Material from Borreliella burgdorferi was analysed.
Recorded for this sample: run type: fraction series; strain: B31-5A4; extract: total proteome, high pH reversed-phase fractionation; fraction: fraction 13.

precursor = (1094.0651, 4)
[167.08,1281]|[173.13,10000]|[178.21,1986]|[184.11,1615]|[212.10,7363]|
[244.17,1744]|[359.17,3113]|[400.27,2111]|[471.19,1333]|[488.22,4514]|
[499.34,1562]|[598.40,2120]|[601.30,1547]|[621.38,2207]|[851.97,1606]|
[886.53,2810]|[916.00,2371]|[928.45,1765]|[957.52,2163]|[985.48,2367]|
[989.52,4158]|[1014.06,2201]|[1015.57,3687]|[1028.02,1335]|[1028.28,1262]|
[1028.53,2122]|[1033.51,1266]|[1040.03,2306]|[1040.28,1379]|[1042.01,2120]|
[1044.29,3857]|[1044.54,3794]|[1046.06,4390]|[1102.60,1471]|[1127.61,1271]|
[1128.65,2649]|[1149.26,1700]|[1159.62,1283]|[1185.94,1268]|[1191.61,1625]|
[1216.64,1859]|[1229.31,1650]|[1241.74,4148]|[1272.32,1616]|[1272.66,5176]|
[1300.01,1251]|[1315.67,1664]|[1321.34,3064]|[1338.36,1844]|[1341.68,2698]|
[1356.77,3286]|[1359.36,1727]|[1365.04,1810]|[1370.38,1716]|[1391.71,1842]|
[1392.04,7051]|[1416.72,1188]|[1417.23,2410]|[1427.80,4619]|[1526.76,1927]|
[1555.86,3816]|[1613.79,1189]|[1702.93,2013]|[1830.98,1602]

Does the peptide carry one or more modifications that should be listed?
Yes. Modification list: oxidation on M23 and carbamidomethylation on C32.

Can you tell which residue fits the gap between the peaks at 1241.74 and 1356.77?
The distance between the peaks is 115.03, which fits the residue mass of aspartate (D), 115.03.

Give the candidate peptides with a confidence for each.
SIPNFEIQELRVDGGASQNNLLM[Oxidation]QFQADLLEC[Carbamidomethyl]KVVRPK
Confidence: 99%

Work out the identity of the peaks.
244.17 [y2], 400.27 [y3], 499.34 [y4], 598.40 [y5], 886.53 [y7], 1015.57 [y8], 1128.65 [y9], 1241.74 [y10], 621.38 [y10^2], 1356.77 [y11], 1427.80 [y12], 1555.86 [y13], 1702.93 [y14], 851.97 [y14^2], 1830.98 [y15], 916.00 [y15^2], 989.52 [y16^2], 1046.06 [y17^2], 1102.60 [y18^2], 1159.62 [y19^2], 1216.64 [y20^2], 1416.72 [y25^2], 1191.61 [y31^3], 1229.31 [y32^3], 1272.32 [y33^3], 1321.34 [y34^3], 1359.36 [y35^3], 1391.71 [y36^3], 957.52 [y16-CH4SO^2], 1014.06 [y17-CH4SO^2], 1315.67 [y22-NH3^2], 173.13 [a2], 184.11 [internal PN-CO], 212.10 [internal PN], 359.17 [internal PNF], 488.22 [internal PNFE], 601.30 [internal PNFEI], 1272.66 [y33^3 13C], 1392.04 [y36^3 13C], 1417.23 [y25^2 13C]